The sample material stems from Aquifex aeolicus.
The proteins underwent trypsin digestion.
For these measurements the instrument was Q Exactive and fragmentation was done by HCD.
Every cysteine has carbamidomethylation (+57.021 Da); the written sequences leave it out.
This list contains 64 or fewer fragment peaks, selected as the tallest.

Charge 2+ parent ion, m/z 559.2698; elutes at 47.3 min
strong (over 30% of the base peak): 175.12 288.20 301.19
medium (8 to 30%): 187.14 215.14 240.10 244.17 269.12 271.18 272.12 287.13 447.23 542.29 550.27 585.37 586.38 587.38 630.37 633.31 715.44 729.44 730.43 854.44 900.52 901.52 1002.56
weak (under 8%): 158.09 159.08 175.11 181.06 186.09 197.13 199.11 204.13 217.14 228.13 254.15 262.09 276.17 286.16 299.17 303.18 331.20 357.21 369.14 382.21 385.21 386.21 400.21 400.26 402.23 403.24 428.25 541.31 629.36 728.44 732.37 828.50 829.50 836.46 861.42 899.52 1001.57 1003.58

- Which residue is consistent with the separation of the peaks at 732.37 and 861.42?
  A residue mass of 129.04, that of glutamate (E), matches the observed gap of 129.05.

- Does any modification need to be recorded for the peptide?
  None.

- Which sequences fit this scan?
  QQEVWSANR (confidence 90%)

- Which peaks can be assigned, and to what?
  - 158.09: y1-NH3
- 175.12: y1
- 240.10: b2-NH3
- 369.14: b3-NH3
- 447.23: y4
- 550.27: prec-H2O^2
- 633.31: y5
- 732.37: y6
- 861.42: y7

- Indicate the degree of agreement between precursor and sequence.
  Calculated m/z 559.2729 implies an error of -5.5 ppm.

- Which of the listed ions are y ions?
  y1, y4, y5, y6 and y7.